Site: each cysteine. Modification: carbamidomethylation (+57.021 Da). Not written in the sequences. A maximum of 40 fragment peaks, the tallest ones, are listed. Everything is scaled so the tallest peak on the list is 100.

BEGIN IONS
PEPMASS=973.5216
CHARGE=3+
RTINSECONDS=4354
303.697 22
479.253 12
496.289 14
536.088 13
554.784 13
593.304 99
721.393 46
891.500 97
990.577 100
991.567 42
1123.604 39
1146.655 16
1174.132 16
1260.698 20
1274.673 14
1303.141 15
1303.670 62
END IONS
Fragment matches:
y5	593.304
y6	721.393
y8	891.500
y9	990.577
y11	1146.655
y12	1260.698
y25²⁺	1274.673
Assignment: LSLGSDTGGSIRQPAAFNGVVGIKPTYGR (good)
PTMs: none | Formula: C128H208N38O40 | Calculated mass: 2917.5410 Da | Intensity explained: 61% | Bonds covered: 7 of 28 | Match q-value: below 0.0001 | Protein match: Glutamyl-tRNA(Gln) amidotransferase subunit A (gatA, Q8DSG5) | Residues: 167-195 | Organism: Streptococcus mutans | Neutral mass: 2917.543 Da

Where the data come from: Derived from Streptococcus mutans serotype C. Sample details: material: cytoplasmic membrane; medium: Terleckyj defined medium; genotype: srtA deletion. For digestion, trypsin was used. Which instrument? Q Exactive HF.